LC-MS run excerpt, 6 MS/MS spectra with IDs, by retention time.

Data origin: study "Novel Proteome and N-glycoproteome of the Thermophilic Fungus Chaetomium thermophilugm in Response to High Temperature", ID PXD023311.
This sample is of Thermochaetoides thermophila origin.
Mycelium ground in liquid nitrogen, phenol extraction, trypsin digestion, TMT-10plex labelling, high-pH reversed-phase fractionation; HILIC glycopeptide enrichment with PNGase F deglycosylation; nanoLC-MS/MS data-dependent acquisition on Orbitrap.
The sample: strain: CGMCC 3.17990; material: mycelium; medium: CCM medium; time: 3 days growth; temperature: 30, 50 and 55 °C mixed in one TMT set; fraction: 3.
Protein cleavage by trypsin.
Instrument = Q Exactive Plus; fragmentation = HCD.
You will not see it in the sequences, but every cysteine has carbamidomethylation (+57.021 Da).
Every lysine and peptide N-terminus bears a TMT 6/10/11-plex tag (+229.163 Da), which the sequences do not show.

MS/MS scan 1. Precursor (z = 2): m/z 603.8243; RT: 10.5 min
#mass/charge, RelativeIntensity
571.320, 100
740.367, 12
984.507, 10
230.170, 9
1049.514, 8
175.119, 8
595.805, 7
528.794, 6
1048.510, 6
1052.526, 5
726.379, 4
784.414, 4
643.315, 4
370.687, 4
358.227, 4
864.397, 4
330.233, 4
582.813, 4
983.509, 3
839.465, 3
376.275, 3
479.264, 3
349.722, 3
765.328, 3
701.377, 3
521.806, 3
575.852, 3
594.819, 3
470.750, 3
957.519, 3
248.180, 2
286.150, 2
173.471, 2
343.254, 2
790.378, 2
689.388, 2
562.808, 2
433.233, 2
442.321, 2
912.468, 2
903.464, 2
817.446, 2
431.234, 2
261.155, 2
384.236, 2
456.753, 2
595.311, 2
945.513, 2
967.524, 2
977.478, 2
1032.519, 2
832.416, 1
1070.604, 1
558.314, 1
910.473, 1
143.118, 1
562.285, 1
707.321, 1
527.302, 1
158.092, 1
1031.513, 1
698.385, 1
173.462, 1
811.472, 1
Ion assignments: 230.170: cleaved tag; 175.119: y1; 864.397: y7; 765.328: y6; 594.819: prec-H2O^2; 343.254: b1; 689.388: b4; 442.321: b2; 817.446: b5; 595.311: prec-NH3^2; 945.513: b6; 1032.519: b7; 158.092: y1-NH3
What it could be:
1. LVSCQQSR (confidence 0.90)
Observed mass: 1205.634 Da

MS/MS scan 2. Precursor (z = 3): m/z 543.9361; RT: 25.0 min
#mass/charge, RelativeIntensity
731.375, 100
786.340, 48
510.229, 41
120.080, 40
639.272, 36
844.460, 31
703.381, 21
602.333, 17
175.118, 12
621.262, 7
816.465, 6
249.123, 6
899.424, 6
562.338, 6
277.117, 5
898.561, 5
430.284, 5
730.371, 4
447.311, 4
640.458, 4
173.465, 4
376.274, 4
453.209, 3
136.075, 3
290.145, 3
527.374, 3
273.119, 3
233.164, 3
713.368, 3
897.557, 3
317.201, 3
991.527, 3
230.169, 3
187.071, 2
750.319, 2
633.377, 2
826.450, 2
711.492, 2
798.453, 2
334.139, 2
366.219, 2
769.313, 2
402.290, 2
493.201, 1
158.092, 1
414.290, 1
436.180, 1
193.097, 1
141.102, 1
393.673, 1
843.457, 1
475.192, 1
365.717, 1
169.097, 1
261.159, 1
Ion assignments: 731.375: b5; 786.340: y6; 510.229: y4; 120.080: imm(F); 639.272: y5; 844.460: b6; 703.381: a5; 602.333: b4; 175.118: y1; 621.262: y5-H2O; 816.465: a6; 249.123: internal FE-CO; 899.424: y7; 277.117: internal FE; 430.284: b2; 453.209: y3; 136.075: imm(Y); 290.145: y2; 273.119: y2-NH3; 233.164: internal IF-CO; 713.368: b5-H2O; 317.201: b1; 991.527: b7; 230.169: cleaved tag; 187.071: internal GE; 826.450: b6-H2O; 334.139: internal FEG; 769.313: y6-NH3; 402.290: a2; 493.201: y4-NH3; 158.092: y1-NH3; 436.180: y3-NH3; 393.673: y6^2; 261.159: internal IF
What it could be:
1. SIDGEIFEGYDR (confidence 0.99)
Observed mass: 1628.786 Da

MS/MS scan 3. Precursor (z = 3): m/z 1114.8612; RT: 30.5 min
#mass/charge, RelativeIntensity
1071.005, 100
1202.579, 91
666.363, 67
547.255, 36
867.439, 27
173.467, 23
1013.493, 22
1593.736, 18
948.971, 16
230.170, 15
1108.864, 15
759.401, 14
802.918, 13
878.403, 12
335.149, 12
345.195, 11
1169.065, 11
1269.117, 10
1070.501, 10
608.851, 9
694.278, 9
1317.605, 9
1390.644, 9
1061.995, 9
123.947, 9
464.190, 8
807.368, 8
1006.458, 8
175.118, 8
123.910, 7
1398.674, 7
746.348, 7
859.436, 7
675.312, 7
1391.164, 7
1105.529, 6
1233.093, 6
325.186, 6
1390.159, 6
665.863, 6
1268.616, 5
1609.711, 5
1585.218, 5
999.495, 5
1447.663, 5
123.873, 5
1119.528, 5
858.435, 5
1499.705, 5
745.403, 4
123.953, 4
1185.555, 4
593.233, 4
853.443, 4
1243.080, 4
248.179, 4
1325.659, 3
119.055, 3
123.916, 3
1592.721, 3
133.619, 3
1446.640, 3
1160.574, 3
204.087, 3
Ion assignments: 1071.005: b14^2; 1202.579: y10; 666.363: b8^2; 547.255: b3; 867.439: b11^2; 1013.493: b13^2; 948.971: b12^2; 230.170: cleaved tag; 1108.864: prec-H2O^3; 759.401: b9^2; 802.918: b10^2; 878.403: y7; 335.149: y2; 345.195: b1; 1169.065: b16^2; 1269.117: b18^2 13C; 608.851: b7^2; 694.278: y5; 1317.605: y11; 1061.995: b14-H2O^2; 464.190: y3; 807.368: y6; 1006.458: y8; 175.118: y1; 1398.674: y21^2; 746.348: b5; 859.436: b6; 675.312: b4; 1105.529: y9; 1233.093: b17^2; 325.186: internal PVQ; 1390.159: y21-NH3^2; 1268.616: b18^2; 1609.711: y13; 1447.663: y22-NH3^2; 1119.528: b15^2; 858.435: b11-H2O^2; 1499.705: y23^2; 1185.555: y10-NH3; 593.233: y4; 1446.640: y12
What it could be:
1. DSDQALKDWSEYEDPVQALTEECR (confidence 0.99)
Observed mass: 3341.562 Da

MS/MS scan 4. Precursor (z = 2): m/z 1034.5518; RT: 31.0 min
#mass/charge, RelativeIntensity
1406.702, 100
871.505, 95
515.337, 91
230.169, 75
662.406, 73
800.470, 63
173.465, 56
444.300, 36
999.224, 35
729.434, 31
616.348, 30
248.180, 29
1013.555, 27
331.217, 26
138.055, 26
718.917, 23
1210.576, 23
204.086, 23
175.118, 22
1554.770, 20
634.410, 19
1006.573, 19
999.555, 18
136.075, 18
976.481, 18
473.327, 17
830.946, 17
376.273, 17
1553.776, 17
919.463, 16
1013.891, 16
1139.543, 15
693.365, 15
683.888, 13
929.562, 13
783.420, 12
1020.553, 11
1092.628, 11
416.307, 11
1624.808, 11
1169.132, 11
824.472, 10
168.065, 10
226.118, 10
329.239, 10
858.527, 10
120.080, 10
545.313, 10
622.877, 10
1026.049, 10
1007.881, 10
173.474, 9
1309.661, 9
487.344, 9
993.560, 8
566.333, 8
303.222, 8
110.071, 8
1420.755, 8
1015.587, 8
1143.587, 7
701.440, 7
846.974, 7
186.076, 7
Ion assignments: 1406.702: y13; 515.337: b3; 230.169: cleaved tag; 662.406: b4; 444.300: b2; 331.217: b1; 1210.576: y11; 175.118: y1; 1554.770: y14 13C; 634.410: a4; 136.075: imm(Y); 976.481: y9; 1553.776: y14; 919.463: y8; 1139.543: y10; 693.365: y6; 929.562: b7; 1092.628: b8; 416.307: a2; 1624.808: y15; 858.527: b6; 120.080: imm(F); 1026.049: prec-NH3^2; 1309.661: y12; 487.344: a3; 303.222: a1
What it could be:
1. TLAFPVAYGPEVQGFSR (confidence 0.99)
Observed mass: 2067.089 Da

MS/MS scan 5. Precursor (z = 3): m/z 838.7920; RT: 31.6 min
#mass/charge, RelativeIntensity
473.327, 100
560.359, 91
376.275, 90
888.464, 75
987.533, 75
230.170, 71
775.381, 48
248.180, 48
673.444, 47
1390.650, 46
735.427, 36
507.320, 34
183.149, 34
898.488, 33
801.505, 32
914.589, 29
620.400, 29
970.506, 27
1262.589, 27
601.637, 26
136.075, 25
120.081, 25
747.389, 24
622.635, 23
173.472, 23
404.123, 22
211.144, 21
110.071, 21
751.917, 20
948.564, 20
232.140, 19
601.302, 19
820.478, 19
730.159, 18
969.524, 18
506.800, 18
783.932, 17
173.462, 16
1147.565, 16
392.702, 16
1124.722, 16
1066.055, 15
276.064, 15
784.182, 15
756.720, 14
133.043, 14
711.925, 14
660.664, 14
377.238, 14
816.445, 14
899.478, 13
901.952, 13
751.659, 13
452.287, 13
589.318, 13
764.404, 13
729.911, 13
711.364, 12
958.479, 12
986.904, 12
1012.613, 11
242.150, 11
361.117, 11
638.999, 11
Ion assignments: 473.327: y2; 560.359: y3; 376.275: y1; 888.464: b6; 987.533: b7; 230.170: cleaved tag; 775.381: b5; 673.444: y4; 1390.650: b10; 183.149: internal PI-CO; 801.505: y5; 914.589: y6; 1262.589: b9; 120.081: imm(F); 747.389: a5; 404.123: internal CDQ; 211.144: internal PI; 969.524: b7-H2O; 1147.565: b8; 1124.722: y8; 276.064: internal CD; 133.043: imm(C(cam)); 377.238: b1; 452.287: internal QPIL; 589.318: b3; 242.150: internal LQ
What it could be:
1. FPDGEIVCDQPILQISPK (confidence 0.99)
Observed mass: 2513.354 Da

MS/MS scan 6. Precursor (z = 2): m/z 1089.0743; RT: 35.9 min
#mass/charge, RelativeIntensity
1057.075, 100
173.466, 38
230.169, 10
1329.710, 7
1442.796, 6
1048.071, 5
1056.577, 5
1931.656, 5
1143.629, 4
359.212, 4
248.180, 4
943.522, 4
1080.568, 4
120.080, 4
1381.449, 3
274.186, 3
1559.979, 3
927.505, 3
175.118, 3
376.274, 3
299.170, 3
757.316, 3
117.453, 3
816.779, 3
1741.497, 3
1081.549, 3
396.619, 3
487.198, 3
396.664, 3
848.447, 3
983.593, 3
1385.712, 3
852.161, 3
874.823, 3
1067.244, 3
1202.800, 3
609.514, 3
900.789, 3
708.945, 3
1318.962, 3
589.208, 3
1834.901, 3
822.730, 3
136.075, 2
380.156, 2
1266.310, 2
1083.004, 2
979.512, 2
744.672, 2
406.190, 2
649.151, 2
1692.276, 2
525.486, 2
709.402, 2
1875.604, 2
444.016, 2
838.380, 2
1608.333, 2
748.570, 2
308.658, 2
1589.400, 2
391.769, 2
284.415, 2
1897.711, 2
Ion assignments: 1057.075: prec-CH4SO^2; 230.169: cleaved tag; 1329.710: y11; 1442.796: y12; 1143.629: y10; 359.212: b1; 943.522: y8; 1080.568: prec-NH3^2; 274.186: y2; 175.118: y1; 848.447: b5
What it could be:
1. EQM(+15.99)TIWSLGQLLEEVR (confidence 0.90)
Observed mass: 2176.134 Da